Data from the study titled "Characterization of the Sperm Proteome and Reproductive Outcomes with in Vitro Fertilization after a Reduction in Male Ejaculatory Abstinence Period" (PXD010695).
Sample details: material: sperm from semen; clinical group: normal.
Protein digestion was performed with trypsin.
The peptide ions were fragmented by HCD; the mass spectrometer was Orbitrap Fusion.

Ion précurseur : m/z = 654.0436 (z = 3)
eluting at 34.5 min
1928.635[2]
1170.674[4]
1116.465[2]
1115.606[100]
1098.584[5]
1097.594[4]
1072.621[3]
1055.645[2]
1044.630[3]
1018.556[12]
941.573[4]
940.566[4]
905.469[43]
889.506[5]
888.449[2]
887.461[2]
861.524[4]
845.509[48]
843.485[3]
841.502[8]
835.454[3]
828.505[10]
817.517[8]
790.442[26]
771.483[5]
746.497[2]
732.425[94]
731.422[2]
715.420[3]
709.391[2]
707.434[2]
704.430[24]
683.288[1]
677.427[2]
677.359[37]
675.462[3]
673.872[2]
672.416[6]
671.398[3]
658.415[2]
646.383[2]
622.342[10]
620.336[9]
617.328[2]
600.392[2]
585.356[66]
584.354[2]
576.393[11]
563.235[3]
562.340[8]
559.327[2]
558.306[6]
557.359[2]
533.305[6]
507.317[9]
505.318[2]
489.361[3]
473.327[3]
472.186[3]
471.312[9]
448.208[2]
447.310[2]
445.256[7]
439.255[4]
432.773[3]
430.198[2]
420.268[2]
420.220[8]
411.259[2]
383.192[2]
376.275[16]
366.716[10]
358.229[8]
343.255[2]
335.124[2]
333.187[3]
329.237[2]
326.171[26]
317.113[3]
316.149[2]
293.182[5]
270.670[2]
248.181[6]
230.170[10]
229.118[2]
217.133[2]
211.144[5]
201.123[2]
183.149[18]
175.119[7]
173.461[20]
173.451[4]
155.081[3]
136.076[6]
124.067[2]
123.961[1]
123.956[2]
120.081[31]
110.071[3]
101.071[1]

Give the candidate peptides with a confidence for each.
[+229.1629]-QLNFIPIDLGSLSSAR
Conf.: 99%

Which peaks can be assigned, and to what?
imm. Q 101.071, imm. F 120.081, y1 175.119, int IP-CO 183.149, int SL 201.123, int IP 211.144, int ID 229.118, intact tag 230.170, int PID 326.171, y3 333.187, b1 358.229, y4 420.220, int IPID 439.255, b2 471.312, y5 533.305, a3 557.359, y11^2+ 558.306, b3 585.356, y6 620.336, y7 677.359, a4 704.430, b4 732.425, y8 790.442, a5 817.517, b5 845.509, y9-H2O 887.461, y9-NH3 888.449, y9 905.469, y10 1018.556, b7 1055.645, y11-H2O 1097.594, y11-NH3 1098.584, y11 1115.606, b8 1170.674